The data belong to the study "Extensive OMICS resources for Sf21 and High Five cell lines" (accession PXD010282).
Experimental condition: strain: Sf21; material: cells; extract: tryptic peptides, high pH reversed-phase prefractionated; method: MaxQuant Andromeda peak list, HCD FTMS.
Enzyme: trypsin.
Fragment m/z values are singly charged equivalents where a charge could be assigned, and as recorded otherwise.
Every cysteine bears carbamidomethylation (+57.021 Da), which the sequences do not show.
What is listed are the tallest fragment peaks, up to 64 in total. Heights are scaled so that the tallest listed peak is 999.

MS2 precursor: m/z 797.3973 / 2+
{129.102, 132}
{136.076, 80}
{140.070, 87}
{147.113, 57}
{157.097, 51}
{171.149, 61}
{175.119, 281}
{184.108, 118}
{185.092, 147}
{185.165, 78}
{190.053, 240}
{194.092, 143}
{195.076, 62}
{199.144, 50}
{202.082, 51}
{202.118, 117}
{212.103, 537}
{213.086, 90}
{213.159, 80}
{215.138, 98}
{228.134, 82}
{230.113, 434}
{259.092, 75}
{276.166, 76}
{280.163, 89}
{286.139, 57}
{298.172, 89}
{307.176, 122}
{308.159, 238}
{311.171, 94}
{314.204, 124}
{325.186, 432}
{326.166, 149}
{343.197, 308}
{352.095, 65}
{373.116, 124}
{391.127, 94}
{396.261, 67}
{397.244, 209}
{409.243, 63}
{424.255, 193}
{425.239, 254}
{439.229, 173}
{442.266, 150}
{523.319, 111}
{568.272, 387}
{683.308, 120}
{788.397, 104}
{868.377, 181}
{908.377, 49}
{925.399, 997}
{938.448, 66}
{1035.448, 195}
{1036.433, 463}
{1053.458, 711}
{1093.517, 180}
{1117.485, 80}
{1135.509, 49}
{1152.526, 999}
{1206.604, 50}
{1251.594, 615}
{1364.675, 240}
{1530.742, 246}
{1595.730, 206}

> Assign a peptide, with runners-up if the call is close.
#1 QTIVVQGGQDEYTR (99%)

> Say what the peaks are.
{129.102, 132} unknown
{136.076, 80} imm. Y
{140.070, 87} unknown
{147.113, 57} unknown
{157.097, 51} unknown
{171.149, 61} internal-VV-CO
{175.119, 281} y1
{184.108, 118} unknown
{185.092, 147} unknown
{185.165, 78} internal-IV-CO
{190.053, 240} unknown
{194.092, 143} unknown
{195.076, 62} unknown
{199.144, 50} internal-VV
{202.082, 51} unknown
{202.118, 117} a2
{212.103, 537} b2-H2O
{213.086, 90} b2-NH3
{213.159, 80} internal-IV
{215.138, 98} internal-TI
{228.134, 82} internal-VQ
{230.113, 434} b2
{259.092, 75} unknown
{276.166, 76} y2
{280.163, 89} unknown
{286.139, 57} unknown
{298.172, 89} unknown
{307.176, 122} unknown
{308.159, 238} unknown
{311.171, 94} unknown
{314.204, 124} unknown
{325.186, 432} b3-H2O
{326.166, 149} b3-NH3
{343.197, 308} b3
{352.095, 65} unknown
{373.116, 124} unknown
{391.127, 94} unknown
{396.261, 67} unknown
{397.244, 209} unknown
{409.243, 63} unknown
{424.255, 193} b4-H2O
{425.239, 254} b4-NH3
{439.229, 173} y3
{442.266, 150} b4
{523.319, 111} b5-H2O
{568.272, 387} y4
{683.308, 120} unknown
{788.397, 104} precursor-H2O^2
{868.377, 181} y7
{908.377, 49} y8-NH3
{925.399, 997} y8
{938.448, 66} unknown
{1035.448, 195} y9-H2O
{1036.433, 463} y9-NH3
{1053.458, 711} y9
{1093.517, 180} unknown
{1117.485, 80} unknown
{1135.509, 49} y10-NH3
{1152.526, 999} y10
{1206.604, 50} unknown
{1251.594, 615} y11
{1364.675, 240} y12
{1530.742, 246} unknown
{1595.730, 206} unknown

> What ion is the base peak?
The ion y10 gives the peak at m/z 1152.526; it corresponds to the last 10 residues (VQGGQDEYTR), charge 1+.

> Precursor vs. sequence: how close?
Theoretical m/z = 797.3970, thus error = +0.4 ppm.

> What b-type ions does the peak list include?
b2, b3 and b4.

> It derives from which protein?
SFRICE_003270 (SFRICE_003270, A0A2H1VJU1, Spodoptera frugiperda), residues 2040 to 2053; it is shared, with other genes numbering 1.